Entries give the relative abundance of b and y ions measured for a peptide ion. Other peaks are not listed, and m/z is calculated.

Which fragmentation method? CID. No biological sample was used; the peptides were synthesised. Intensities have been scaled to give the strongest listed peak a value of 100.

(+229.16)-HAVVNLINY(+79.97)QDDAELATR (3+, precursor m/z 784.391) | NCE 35
BEGIN PEAKS
230.648 15 (y4++)
269.171 3 (b3++)
276.167 12 (y2)
318.705 6 (b4++)
347.204 25 (y3)
367.229 6 (b1)
375.727 47 (b5++)
388.201 2 (y7++)
432.269 80 (b6++)
438.266 9 (b2)
445.714 3 (y8++)
460.288 33 (y4)
488.811 17 (b7++)
509.744 6 (y9++)
537.335 35 (b3)
545.832 19 (b8++)
589.330 24 (y5)
631.258 14 (y10++)
636.403 31 (b4)
660.367 25 (y6)
667.347 48 (b9++)
688.280 80 (y11++)
731.376 52 (b10++)
744.822 95 (y12++)
750.446 43 (b5)
775.394 67 (y7)
788.890 5 (b11++)
801.364 15 (y13++)
846.403 44 (b12++)
858.385 20 (y14++)
863.530 54 (b6)
881.922 38 (b13++)
890.421 41 (y8)
907.920 8 (y15++)
946.443 100 (b14++)
957.454 7 (y16++)
976.614 62 (b7)
1002.985 38 (b15++)
1018.480 35 (y9)
1038.504 55 (b16++)
1089.027 18 (b17++)
1090.657 10 (b8)
1261.510 22 (y10)
1333.687 3 (b9)
1375.553 46 (y11)
1488.637 6 (y12)
END PEAKS

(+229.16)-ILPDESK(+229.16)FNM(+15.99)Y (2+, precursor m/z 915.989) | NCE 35
BEGIN PEAKS
343.254 4 (b1)
456.338 6 (b2)
621.379 1 (b7++)
668.418 6 (b4)
694.913 2 (b8++)
751.935 4 (b9++)
797.461 2 (b5)
825.452 3 (b10++)
884.493 100 (b6)
1034.518 1 (y6)
1163.560 4 (y7)
1375.640 6 (y9)
1488.724 2 (y10)
END PEAKS

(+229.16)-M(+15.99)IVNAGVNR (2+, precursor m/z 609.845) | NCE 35
BEGIN PEAKS
175.119 12 (y1)
289.162 5 (y2)
315.670 6 (y6++)
377.206 46 (b1)
388.230 18 (y3)
445.252 18 (y4)
490.290 32 (b2)
516.289 26 (y5)
589.358 39 (b3)
630.332 47 (y6)
703.401 29 (b4)
729.400 72 (y7)
774.438 28 (b5)
831.460 39 (b6)
842.484 100 (y8)
930.528 46 (b7)
1044.571 50 (b8)
END PEAKS

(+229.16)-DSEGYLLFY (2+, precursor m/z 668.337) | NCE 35
BEGIN PEAKS
329.150 43 (y2)
442.234 7 (y3)
555.318 20 (y4)
618.293 7 (b4)
781.357 10 (b5)
894.441 27 (b6)
1007.525 100 (b7)
1154.593 3 (b8)
END PEAKS

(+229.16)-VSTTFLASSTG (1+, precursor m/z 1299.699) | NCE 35
BEGIN PEAKS
416.271 4 (b2)
517.318 6 (b3)
618.366 20 (b4)
765.434 55 (b5)
878.518 85 (b6)
949.556 100 (b7)
1036.588 56 (b8)
1123.620 15 (b9)
1224.667 15 (b10)
END PEAKS

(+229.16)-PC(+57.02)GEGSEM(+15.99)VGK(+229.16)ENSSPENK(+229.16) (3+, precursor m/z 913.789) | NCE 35
BEGIN PEAKS
673.318 33 (b4)
716.414 100 (y4)
774.425 67 (y10++)
803.446 33 (y5)
868.423 33 (b12++)
946.414 33 (b7)
1004.521 67 (y7)
1012.477 33 (b15++)
1093.449 33 (b8)
END PEAKS

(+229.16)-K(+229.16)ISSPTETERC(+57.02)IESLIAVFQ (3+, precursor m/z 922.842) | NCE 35
BEGIN PEAKS
294.145 6 (y2)
464.250 2 (y4)
874.576 6 (b4)
995.538 10 (b13++)
1039.054 6 (b14++)
1095.596 31 (b15++)
1152.138 58 (b16++)
1187.656 79 (b17++)
1237.190 100 (b18++)
1310.725 19 (b19++)
END PEAKS

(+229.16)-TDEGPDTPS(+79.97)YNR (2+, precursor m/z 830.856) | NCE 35
BEGIN PEAKS
289.162 2 (y2)
331.218 2 (b1)
446.245 24 (b2)
452.225 10 (y3)
466.679 2 (y7++)
515.206 1 (y8++)
543.716 2 (y9++)
575.287 16 (b3)
619.224 11 (y4)
632.309 4 (b4)
665.751 1 (y11++)
716.276 7 (y5)
729.362 2 (b5)
817.324 14 (y6)
844.389 100 (b6)
932.351 2 (y7)
945.436 19 (b7)
1042.489 1 (b8)
1086.425 5 (y9)
1215.468 2 (y10)
END PEAKS

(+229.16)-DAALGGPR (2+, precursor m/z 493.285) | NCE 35
BEGIN PEAKS
175.119 16 (y1)
250.153 3 (y5++)
272.172 7 (y2)
321.190 3 (y7++)
329.193 11 (y3)
345.197 69 (b1)
386.215 17 (y4)
416.234 34 (b2)
487.271 52 (b3)
499.299 5 (y5)
570.336 20 (y6)
600.355 67 (b4)
641.373 87 (y7)
657.377 65 (b5)
714.398 100 (b6)
811.451 19 (b7)
END PEAKS

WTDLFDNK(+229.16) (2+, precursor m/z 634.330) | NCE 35
BEGIN PEAKS
288.134 11 (b2)
376.276 38 (y1)
403.161 23 (b3)
433.253 2 (y5++)
490.319 45 (y2)
490.766 12 (y6++)
516.245 25 (b4)
541.290 5 (y7++)
605.346 100 (y3)
663.314 22 (b5)
752.414 84 (y4)
778.341 23 (b6)
865.498 21 (y5)
892.384 9 (b7)
980.525 41 (y6)
1081.573 5 (y7)
END PEAKS

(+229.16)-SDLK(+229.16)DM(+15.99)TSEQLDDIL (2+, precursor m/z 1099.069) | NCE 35
BEGIN PEAKS
432.229 8 (b2)
741.382 4 (b9++)
805.411 12 (b10++)
861.953 7 (b11++)
902.571 6 (b4)
919.466 25 (b12++)
976.980 100 (b13++)
1017.598 26 (b5)
1033.505 43 (y9)
1164.633 1 (b6)
1265.681 1 (b7)
1481.756 3 (b9)
1765.909 3 (y13)
END PEAKS